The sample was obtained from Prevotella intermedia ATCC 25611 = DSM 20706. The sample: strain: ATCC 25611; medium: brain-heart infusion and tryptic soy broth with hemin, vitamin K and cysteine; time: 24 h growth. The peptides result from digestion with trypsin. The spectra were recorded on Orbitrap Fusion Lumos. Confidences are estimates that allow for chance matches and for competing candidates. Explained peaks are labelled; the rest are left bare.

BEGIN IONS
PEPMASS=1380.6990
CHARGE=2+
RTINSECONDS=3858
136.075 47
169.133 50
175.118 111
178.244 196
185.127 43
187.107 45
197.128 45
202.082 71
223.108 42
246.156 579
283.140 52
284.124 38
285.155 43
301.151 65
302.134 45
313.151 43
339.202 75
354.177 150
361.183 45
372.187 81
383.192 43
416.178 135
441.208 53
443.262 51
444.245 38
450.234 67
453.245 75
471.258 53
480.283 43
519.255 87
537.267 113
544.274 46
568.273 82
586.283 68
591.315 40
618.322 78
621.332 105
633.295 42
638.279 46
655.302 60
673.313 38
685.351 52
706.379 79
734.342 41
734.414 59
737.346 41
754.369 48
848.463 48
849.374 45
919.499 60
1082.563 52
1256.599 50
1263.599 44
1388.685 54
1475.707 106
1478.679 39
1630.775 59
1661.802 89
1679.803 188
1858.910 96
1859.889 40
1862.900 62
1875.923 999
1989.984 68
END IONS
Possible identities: no confident match
Measured neutral mass: 2759.383 Da